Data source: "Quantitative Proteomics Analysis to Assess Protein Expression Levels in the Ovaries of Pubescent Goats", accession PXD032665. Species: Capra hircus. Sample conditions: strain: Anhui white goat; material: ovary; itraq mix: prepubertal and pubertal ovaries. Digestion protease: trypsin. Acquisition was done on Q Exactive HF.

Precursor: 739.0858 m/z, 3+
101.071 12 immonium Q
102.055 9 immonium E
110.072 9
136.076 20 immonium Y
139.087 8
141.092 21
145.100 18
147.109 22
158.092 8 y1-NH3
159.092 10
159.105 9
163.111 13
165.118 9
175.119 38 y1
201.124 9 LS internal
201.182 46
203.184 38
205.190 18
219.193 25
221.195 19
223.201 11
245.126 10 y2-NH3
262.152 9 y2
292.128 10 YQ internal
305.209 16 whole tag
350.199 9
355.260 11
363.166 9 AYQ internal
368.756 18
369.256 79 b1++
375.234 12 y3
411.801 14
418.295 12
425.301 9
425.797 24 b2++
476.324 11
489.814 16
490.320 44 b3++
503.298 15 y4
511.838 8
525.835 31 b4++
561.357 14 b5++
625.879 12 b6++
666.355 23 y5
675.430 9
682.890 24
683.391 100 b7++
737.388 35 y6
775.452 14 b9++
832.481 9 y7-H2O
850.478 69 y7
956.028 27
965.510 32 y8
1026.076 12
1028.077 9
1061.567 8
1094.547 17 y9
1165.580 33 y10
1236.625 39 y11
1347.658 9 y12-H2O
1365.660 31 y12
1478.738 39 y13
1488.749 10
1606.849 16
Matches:
1. (itraq8)-K(itraq8)LEAAEDIAYQLSR	99%
Explained intensity: 62%
Bonds covered: 13 of 13
Protein: Prohibitin (PHB1, A0A452ECC6)
Protein positions: 240-253
Taxon: Capra hircus
Order not fixed by the main ion series: none